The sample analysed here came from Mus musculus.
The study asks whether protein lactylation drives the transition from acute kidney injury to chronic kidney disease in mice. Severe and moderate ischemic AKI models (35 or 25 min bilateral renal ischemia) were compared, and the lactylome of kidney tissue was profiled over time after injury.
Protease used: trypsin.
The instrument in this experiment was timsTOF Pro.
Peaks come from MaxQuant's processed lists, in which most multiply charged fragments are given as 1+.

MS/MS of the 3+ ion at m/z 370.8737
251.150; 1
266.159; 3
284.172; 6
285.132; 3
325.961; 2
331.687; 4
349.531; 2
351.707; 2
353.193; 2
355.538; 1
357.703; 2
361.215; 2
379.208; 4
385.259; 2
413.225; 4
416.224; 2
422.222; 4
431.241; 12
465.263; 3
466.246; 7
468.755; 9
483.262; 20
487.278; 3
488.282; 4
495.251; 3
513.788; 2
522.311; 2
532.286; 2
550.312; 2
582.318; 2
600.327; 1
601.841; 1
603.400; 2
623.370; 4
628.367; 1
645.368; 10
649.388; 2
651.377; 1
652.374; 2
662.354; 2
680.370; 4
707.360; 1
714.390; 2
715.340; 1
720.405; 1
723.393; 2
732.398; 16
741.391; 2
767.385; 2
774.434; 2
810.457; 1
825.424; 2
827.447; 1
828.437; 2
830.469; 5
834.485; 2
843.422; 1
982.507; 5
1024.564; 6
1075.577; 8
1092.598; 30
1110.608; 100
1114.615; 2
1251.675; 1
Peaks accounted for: 284.172 y2; 431.241 y3; 645.368 y4; 732.398 y5; 487.278 y7^2+; 251.150 b2; 379.208 b3; 466.246 b4; 680.370 b5; 827.447 b6; 266.159 y2-H2O; 714.390 y5-H2O; 357.703 y5-H2O^2+; 843.422 y6-NH3; 422.222 y6-NH3^2+; 662.354 b5-H2O; 331.687 b5-H2O^2+; 652.374 a5; 1110.608 prec
Leading candidate: HLQSK[hydroxyisobutyryl]FHK, probability 90%
Modifications: hydroxyisobutyrylation on K5; Chemical formula: C51H79N15O13; Calculated monoisotopic mass: 1109.5982 Da; Precursor error: +1.0 ppm; Intensity explained: 54%; Protein's organism: Mus musculus; Order not shown by the fragments: H7-K8